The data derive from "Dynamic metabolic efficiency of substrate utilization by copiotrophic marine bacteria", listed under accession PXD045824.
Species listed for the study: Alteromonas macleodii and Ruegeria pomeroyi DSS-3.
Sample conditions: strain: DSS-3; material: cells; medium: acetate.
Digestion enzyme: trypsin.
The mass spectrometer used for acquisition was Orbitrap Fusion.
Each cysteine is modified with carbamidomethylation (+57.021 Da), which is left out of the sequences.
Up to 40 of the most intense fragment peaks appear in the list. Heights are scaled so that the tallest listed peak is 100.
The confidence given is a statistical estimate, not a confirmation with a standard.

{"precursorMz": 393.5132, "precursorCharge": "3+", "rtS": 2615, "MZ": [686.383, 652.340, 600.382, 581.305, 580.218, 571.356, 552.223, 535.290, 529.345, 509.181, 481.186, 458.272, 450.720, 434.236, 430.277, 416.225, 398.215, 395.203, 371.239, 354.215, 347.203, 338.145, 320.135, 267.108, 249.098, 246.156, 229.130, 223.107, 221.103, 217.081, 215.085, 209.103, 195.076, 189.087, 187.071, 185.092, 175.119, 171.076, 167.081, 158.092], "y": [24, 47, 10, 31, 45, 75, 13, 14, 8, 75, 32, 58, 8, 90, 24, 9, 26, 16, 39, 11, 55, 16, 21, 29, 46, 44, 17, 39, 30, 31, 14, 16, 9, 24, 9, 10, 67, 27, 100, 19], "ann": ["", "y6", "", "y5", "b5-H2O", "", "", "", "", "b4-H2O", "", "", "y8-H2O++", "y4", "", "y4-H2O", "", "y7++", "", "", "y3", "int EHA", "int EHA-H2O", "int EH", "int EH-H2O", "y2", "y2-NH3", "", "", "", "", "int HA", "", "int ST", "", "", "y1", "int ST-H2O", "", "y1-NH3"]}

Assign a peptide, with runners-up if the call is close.
EMEHAFSTAR (0.99)

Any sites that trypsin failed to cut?
No missed cleavages.

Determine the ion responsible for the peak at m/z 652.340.
The signal at m/z 652.340 corresponds to y6, namely the last 6 residues (AFSTAR), charge 1+.

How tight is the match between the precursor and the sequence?
That is an error of -0.7 ppm, since the calculated m/z is 393.5135.